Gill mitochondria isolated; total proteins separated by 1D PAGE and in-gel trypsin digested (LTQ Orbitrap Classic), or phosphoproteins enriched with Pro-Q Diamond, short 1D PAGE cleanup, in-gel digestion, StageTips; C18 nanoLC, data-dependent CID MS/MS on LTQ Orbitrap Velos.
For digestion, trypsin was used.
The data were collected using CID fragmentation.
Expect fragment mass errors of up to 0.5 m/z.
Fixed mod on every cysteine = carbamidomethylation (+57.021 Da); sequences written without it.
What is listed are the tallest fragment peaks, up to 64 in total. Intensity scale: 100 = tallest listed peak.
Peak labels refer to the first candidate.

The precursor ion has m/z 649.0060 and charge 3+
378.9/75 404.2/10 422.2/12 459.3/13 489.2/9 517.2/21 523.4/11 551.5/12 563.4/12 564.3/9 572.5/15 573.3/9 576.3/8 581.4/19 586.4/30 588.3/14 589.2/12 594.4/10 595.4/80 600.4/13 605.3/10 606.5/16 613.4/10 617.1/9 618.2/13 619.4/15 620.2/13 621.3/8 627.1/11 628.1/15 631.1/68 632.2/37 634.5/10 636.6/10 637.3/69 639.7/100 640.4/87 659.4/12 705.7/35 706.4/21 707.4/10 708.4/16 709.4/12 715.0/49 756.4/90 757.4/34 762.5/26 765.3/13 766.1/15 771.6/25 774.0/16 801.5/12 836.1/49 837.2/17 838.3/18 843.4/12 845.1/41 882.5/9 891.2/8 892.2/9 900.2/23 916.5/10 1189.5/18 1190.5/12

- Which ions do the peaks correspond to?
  [(459.3, "y5"), (588.3, "y6 +E"), (659.4, "y7 +A"), (756.4, "y8 +P"), (378.9, "y8++"), (843.4, "y9 +S"), (422.2, "y9++"), (715.0, "y15++"), (771.6, "y16++ +I"), (845.1, "y17++ +F"), (606.5, "y18+++ +Q"), (404.2, "b4"), (517.2, "b5 +I"), (801.5, "b8 +GKV"), (916.5, "b9 +D"), (523.4, "b10++ +E"), (1189.5, "b12 +GS"), (595.4, "b12++"), (586.4, "b12-H2O++"), (757.4, "y8 13C"), (1190.5, "b12 13C")]

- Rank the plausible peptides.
  AGQFIGKVDEGSPAEAAGLK
Confidence: 99%